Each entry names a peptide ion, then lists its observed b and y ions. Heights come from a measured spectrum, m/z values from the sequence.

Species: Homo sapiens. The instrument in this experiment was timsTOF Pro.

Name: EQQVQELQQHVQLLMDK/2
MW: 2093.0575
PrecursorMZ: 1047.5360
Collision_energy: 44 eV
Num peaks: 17
258.108 37 b2+
262.140 45 y2+
386.167 81 b3+
393.180 58 y3+
485.235 100 b4+
506.264 66 y4+
613.294 71 b5+
619.348 63 y5+
742.337 16 b6+
747.407 89 y6+
846.475 21 y7+
855.421 77 b7+
983.479 18 b8+
983.534 48 y8+
1111.593 34 y9+
1239.651 48 y10+
1481.778 16 y12+

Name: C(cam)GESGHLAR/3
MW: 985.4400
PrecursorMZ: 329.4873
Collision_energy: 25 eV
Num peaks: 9
246.156 27 y2+
248.653 17 y4++
277.164 37 y5++
320.680 54 y6++
347.102 17 b3+
359.240 89 y3+
496.299 35 y4+
553.320 23 y5+
640.353 100 y6+

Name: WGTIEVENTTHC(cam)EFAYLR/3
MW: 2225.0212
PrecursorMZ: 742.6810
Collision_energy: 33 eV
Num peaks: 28
244.108 49 b2+
345.156 78 b3+
451.266 32 y3+
458.240 12 b4+
479.726 67 y7++
522.303 32 y4+
548.256 80 y8++
587.282 39 b5+
598.779 58 y9++
649.303 17 y10++
669.372 19 y5+
686.351 8 b6+
706.325 58 y11++
714.814 62 b12++
770.846 48 y12++
798.414 18 y6+
815.393 46 b7+
820.380 58 y13++
884.902 78 y14++
929.436 17 b8+
941.444 41 y15++
958.445 48 y7+
991.967 40 y16++
1020.478 100 y17++
1030.484 32 b9+
1095.504 38 y8+
1196.552 46 y9+
1411.642 8 y11+

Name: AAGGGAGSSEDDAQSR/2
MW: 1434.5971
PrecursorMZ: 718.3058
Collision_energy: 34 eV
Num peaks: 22
257.124 50 b4+
262.151 54 y2+
314.146 69 b5+
385.183 28 b6+
390.210 25 y3+
442.204 43 b7+
461.247 43 y4+
529.237 12 b8+
576.274 37 y5+
691.301 80 y6+
745.311 20 b10+
820.343 65 y7+
860.338 53 b11+
907.375 100 y8+
975.365 23 b12+
994.407 46 y9+
1051.429 82 y10+
1122.466 58 y11+
1174.461 24 b14+
1179.487 27 y12+
1236.509 10 y13+
1293.530 11 y14+

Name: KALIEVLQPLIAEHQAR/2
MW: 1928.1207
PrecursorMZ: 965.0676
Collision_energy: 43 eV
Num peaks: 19
313.223 70 b3+
374.215 34 y3+
426.307 25 b4+
511.274 100 y4+
555.350 48 b5+
640.316 32 y5+
654.419 45 b6+
711.353 34 y6+
767.503 40 b7+
824.437 47 y7+
895.561 70 b8+
937.521 10 y8+
992.614 60 b9+
1034.574 32 y9+
1105.698 72 b10+
1162.633 32 y10+
1218.782 10 b11+
1275.717 10 y11+
1289.819 11 b12+

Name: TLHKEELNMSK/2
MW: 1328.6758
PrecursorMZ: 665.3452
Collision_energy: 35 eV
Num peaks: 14
352.198 88 b3+
365.185 72 y3+
479.228 100 y4+
480.293 95 b4+
592.312 53 y5+
609.336 12 b5+
721.355 14 y6+
738.378 15 b6+
850.398 93 y7+
851.462 25 b7+
965.505 30 b8+
978.492 31 y8+
1096.546 64 b9+
1115.551 37 y9+

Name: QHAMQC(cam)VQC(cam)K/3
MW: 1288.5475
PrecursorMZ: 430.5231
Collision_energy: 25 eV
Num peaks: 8
307.143 100 y2+
337.162 69 b3+
435.202 81 y3+
468.202 49 b4+
534.270 98 y4+
596.261 27 b5+
694.301 12 y5+
756.292 57 b6+

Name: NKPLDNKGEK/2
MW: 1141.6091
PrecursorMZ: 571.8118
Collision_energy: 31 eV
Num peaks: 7
276.155 100 y2+
333.177 98 y3+
810.447 93 b7+
867.468 40 b8+
900.479 74 y8+
996.511 19 b9+
1028.573 67 y9+

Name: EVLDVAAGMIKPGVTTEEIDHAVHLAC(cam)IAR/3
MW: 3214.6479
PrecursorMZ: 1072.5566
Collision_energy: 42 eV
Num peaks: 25
260.139 11 y4++
457.229 27 b4+
556.298 67 b5+
574.311 75 y10++
590.308 26 y5+
627.335 60 b6+
698.372 52 b7+
752.888 48 y13++
755.393 23 b8+
886.434 25 b9+
918.457 89 y16++
920.972 90 b18++
939.519 22 y8+
999.518 11 b10+
1045.028 100 y19++
1109.076 57 y20++
1127.613 12 b11+
1139.075 11 b22++
1165.618 11 y21++
1188.609 31 b23++
1231.138 26 y22++
1257.139 35 b24++
1259.649 53 y23++
1295.167 30 y24++
1380.755 12 b14+

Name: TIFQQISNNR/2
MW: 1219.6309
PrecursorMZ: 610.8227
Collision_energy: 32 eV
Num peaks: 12
215.139 100 b2+
362.207 54 b3+
403.205 36 y3+
490.266 23 b4+
603.321 49 y5+
618.325 20 b5+
731.379 9 y6+
731.409 36 b6+
818.441 29 b7+
859.438 49 y7+
1006.506 39 y8+
1119.591 19 y9+

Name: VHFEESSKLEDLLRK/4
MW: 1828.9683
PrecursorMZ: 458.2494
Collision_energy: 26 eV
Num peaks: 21
237.135 9 b2+
265.195 82 y4++
303.214 42 y2+
322.708 60 y5++
384.203 30 b3+
416.298 100 y3+
443.771 28 y7++
507.819 45 y8++
513.246 30 b4+
529.382 48 y4+
594.851 46 y10++
642.288 40 b5+
644.409 33 y5+
659.372 9 y11++
723.894 33 y12++
773.452 26 y6+
797.428 8 y13++
816.352 22 b7+
886.536 50 y7+
944.447 19 b8+
1014.631 36 y8+

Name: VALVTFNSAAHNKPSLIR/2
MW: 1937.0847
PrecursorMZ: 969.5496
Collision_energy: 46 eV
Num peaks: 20
284.197 48 b3+
383.265 50 b4+
401.287 21 y3+
484.313 45 b5+
488.319 19 y4+
585.372 100 y5+
631.381 20 b6+
713.467 45 y6+
827.510 49 y7+
832.456 35 b8+
903.493 10 b9+
964.569 22 y8+
1035.606 27 y9+
1106.643 65 y10+
1111.589 20 b11+
1193.675 21 y11+
1225.632 17 b12+
1307.718 10 y12+
1353.727 20 b13+
1555.834 8 y14+